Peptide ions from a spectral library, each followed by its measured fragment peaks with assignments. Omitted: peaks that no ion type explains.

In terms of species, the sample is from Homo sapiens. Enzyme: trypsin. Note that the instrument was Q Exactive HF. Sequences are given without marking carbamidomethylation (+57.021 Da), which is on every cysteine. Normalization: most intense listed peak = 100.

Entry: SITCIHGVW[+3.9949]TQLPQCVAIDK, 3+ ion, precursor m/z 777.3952
173.13	44	a2
183.15	3	LP-CO internal
185.13	9	AI internal
201.12	18	b2
211.14	2	LP internal
215.14	4	IT internal
226.12	8	PQ internal
230.11	5	TQ internal
262.14	9	y2
386.15	7	PQC internal
446.26	7	y4
465.74	22	y8++
485.22	7	PQCV internal
545.33	5	y5
556.25	11	PQCVA internal
635.31	3	b11-H2O++
669.33	12	PQCVAI internal
700.85	2	b12++
705.36	11	y6
712.34	3	b6
769.36	8	b7
833.41	8	y7
868.44	16	b8
913.44	3	y8-NH3
930.47	100	y8
1043.56	12	y9
1058.50	9	b9
1141.54	9	b10-H2O
1159.56	5	b10
1269.60	7	b11-H2O
1272.66	2	y11
1287.61	14	b11
1400.70	11	b12
Chance of being right: 0.90

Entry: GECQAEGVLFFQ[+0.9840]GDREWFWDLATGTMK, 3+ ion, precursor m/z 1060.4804
278.15	17	y2
289.10	69	CQ internal
329.09	7	b3-H2O
347.10	50	b3
360.13	25	CQA internal
436.22	20	y4
475.16	7	b4
489.18	15	ECQA internal
528.19	6	b5-H2O
529.17	23	b5-NH3
537.27	41	y5
546.20	29	b5
608.31	32	y6
657.23	6	b6-H2O
658.21	7	b6-NH3
675.24	11	b6
721.39	58	y7
820.89	6	y13++
831.33	15	b8
836.42	21	y8
906.93	20	y15++
962.43	6	y16-H2O++
971.44	11	y16++
971.95	19	y16++ iso1
1022.50	31	y9
1044.98	35	y17++
1118.52	77	y18++
1166.06	10	y19-H2O++
1169.56	20	y10
1175.06	77	y19++
1224.58	16	y20++
1253.11	100	y21++
1308.61	17	y22-H2O++
1317.63	79	y22++
1344.64	6	y23-NH3++
1353.14	76	y23++
1408.66	21	y24-NH3++
1484.69	6	y12
1497.19	9	y25++
1640.80	6	y13
1812.80	12	y15
Chance of being right: 0.98